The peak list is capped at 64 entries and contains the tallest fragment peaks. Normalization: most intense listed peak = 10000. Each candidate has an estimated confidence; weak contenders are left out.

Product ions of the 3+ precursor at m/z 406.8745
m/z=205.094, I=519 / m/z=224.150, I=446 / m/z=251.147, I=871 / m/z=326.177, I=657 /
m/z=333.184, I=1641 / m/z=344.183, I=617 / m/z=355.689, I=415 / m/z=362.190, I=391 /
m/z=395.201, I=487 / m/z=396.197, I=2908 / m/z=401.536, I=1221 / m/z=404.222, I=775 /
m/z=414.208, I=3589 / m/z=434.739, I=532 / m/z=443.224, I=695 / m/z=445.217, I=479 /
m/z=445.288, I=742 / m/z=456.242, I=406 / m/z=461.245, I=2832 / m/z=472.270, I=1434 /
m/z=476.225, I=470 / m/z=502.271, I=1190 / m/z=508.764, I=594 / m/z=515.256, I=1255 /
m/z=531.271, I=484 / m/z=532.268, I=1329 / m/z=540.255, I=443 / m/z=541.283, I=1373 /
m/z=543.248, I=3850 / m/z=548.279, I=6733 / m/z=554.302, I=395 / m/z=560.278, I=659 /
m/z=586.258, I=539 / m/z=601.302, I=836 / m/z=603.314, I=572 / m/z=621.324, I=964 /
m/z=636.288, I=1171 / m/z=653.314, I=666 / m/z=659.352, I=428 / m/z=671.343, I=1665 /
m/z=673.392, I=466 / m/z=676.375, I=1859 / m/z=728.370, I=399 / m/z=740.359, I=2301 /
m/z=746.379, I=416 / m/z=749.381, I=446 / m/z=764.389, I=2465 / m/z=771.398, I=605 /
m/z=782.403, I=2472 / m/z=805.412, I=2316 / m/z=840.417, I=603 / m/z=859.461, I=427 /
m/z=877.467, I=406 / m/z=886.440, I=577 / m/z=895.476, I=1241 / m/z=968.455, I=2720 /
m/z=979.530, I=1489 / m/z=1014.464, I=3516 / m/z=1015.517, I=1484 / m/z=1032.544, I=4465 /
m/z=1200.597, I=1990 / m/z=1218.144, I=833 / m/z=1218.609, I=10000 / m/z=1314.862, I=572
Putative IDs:
#1 HIYEKSGAKW | 99%
Precursor error: -14.4 ppm
Matched intensity: 55%
Protein: Actin-related protein 2/3 complex subunit 1B (ARPC1B, O15143)
Taxon: Homo sapiens
Neutral mass: 1217.602 Da
Fragment matches: 1218.609 = precursor, 548.279 = y5, 543.248 = b4, 414.208 = b3, 396.197 = b3-H2O, 461.245 = y4, 968.455 = y8, 805.412 = y7, 740.359 = b6-H2O, 676.375 = y6, 671.343 = b5, 333.184 = y2, 541.283 = y9++, 532.268 = y9-H2O++, 515.256 = a4, 251.147 = b2, 404.222 = y3, 344.183 = int. KSGA, 886.440 = b8, 205.094 = y1, 476.225 = y8-NH3++, 659.352 = y6-NH3

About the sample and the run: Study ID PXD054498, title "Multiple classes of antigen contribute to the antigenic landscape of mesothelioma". The specimen is from Homo sapiens. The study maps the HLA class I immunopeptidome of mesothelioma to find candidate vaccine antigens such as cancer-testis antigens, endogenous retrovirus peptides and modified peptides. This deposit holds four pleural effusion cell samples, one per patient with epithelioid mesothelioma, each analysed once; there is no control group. Conditions of this sample: material: pleural effusion cells; clinical group: epithelioid malignant pleural mesothelioma; extract: HLA class I peptides (W6/32 immunoprecipitation). Undigested sample; no protease applied. Spectra from Bruker Daltonics timsTOF series.